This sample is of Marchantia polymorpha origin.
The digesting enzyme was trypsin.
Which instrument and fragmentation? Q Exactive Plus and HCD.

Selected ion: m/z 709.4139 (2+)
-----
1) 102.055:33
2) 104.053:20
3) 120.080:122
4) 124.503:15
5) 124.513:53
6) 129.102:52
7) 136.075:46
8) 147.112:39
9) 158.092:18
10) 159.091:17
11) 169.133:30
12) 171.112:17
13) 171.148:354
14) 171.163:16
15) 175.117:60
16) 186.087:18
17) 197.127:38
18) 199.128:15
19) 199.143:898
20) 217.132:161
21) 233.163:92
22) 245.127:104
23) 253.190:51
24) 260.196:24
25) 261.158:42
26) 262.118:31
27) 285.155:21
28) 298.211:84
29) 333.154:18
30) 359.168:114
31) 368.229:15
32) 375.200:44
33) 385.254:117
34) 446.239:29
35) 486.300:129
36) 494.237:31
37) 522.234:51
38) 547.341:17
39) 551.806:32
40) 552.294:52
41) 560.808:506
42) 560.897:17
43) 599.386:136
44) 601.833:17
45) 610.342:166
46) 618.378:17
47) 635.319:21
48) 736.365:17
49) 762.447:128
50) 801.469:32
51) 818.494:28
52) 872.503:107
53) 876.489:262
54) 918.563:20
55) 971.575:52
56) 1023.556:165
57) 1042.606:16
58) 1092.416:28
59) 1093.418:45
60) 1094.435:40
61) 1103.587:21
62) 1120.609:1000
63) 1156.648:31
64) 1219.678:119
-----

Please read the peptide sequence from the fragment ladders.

The precursor's neutral mass is 1416.813 Da, given m/z 709.4139 and charge 2+.

y ladder, starting at 19.018 for water plus a proton, read from the C-terminus:
y1 175.117: +156.099 = R
y3 385.254: +210.137 = a gap, perhaps L/I + P
y4 486.300: +101.046 = T
y5 599.386: +113.086 = L/I
y6 762.447: +163.061 = Y
y7 876.489: +114.042 = N
y8 1023.556: +147.067 = F
y9 1120.609: +97.053 = P
y10 1219.678: +99.069 = V
Interval from the last y ion to the full peptide (MH+): 198.14 = a mass that would fit V + V

b series, N-terminal end first, starting from the mass of a proton (1.007):
b2 199.143: +198.136 = a mass that would fit V + V
b3 298.211: +99.068 = V

That gives (198.136 Da)VPFNYLT(210.137 Da)R; these steps do not settle the rest. Each L may be isoleucine.

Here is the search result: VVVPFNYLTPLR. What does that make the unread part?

- VV: calculated 198.137, observed 198.136
- PL: calculated 210.137, observed 210.137
Calculated mass 1416.813 Da; observed 1416.813 Da.

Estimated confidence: 99%
Peak identities: 175.117 y1 | 385.254 y3 | 486.300 y4 | 599.386 y5 | 762.447 y6 | 876.489 y7 | 1023.556 y8 | 1120.609 y9 | 560.808 y9++ | 1219.678 y10 | 610.342 y10++ | 199.143 b2 | 298.211 b3 | 158.092 y1-NH3 | 368.229 y3-NH3 | 1103.587 y9-NH3 | 551.806 y9-H2O++ | 552.294 y9-NH3++ | 601.833 y10-NH3++ | 171.148 a2 | 169.133 int(VP-CO) | 197.127 int(VP) | 217.132 int(PF-CO) | 245.127 int(PF) | 262.118 int(FN) | 359.168 int(PFN) | 522.234 int(PFNY) | 635.319 int(PFNYL) | 736.365 int(PFNYLT) | 120.080 imm(F) | 136.075 imm(Y)
Probably co-isolated: SRNEEESMEIVSLASTVLK, 3+, precursor 708.03. Ions: 147.112 y1 | 260.196 y2 | 547.341 y5 | 618.378 y6 | 818.494 y8 | 1092.416 b9